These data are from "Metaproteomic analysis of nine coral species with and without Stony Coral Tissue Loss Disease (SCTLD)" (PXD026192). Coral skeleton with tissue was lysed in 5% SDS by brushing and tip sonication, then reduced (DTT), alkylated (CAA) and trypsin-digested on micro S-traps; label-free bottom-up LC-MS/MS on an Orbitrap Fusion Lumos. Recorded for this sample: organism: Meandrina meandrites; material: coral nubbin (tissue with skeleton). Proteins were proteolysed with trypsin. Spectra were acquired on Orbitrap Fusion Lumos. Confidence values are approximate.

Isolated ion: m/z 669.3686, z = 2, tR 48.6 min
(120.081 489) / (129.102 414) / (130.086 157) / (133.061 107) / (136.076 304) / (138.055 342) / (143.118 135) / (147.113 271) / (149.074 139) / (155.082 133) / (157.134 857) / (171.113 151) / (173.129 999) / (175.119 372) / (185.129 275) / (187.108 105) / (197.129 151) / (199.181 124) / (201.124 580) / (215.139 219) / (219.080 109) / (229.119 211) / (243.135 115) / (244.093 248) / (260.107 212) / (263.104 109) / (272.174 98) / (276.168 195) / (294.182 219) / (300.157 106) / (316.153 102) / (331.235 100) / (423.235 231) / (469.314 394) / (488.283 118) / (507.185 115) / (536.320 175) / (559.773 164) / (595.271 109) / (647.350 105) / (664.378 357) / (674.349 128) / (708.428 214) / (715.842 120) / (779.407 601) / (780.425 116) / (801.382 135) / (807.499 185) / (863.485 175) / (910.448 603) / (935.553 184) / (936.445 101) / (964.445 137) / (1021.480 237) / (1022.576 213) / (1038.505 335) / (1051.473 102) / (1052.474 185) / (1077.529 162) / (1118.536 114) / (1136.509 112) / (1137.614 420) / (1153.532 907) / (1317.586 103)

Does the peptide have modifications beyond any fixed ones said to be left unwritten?
No reportable modification.

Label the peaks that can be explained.
y1: 147.113
y3: 331.235
y6: 708.428
y7: 807.499
y9: 935.553
y11: 1137.614
b2: 201.124
b3: 316.153
y1-H2O: 129.102
y1-NH3: 130.086
a2: 173.129
immonium Y: 136.076

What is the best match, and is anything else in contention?
SLDSGAVYTLALK
Confidence: 0.99

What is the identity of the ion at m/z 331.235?
The signal at m/z 331.235 is annotated y3: the last 3 residues (ALK), charge 1+.